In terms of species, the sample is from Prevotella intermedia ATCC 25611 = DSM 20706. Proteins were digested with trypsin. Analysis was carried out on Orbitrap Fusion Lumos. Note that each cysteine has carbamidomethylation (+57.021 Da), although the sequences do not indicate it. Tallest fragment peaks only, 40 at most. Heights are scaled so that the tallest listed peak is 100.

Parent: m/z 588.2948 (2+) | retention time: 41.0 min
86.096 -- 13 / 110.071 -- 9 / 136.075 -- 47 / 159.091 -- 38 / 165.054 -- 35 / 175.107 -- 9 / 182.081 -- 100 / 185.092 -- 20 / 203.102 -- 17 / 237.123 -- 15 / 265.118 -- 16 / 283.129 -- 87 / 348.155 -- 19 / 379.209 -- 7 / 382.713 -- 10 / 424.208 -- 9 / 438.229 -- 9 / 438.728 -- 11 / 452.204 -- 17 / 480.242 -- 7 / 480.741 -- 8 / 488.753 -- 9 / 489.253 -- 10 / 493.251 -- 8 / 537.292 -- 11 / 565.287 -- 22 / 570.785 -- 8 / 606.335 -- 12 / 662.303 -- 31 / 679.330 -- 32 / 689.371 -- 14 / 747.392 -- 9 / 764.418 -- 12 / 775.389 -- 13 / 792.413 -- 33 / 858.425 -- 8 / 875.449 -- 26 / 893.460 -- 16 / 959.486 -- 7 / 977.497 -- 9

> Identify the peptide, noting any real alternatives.
  WGAHLNLTTY (high)

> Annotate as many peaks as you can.
y1 = 182.081; y2 = 283.129; imm(Y) = 136.075; imm(W) = 159.091; b7 = 792.413; b6 = 679.330; b6-NH3 = 662.303; b8-H2O = 875.449; b5 = 565.287; internal TT-H2O = 185.092; internal TT = 203.102; b4 = 452.204; y2-H2O = 265.118; b8 = 893.460; imm(L/I) = 86.096; b7-NH3 = 775.389; a7 = 764.418; a5 = 537.292; b8-H2O++ M+1 = 438.728; b9-H2O++ M+1 = 489.253; imm(H) = 110.071; a4 = 424.208; b8-H2O++ = 438.229; internal TT-CO = 175.107; b9-H2O++ = 488.753; internal GAHL = 379.209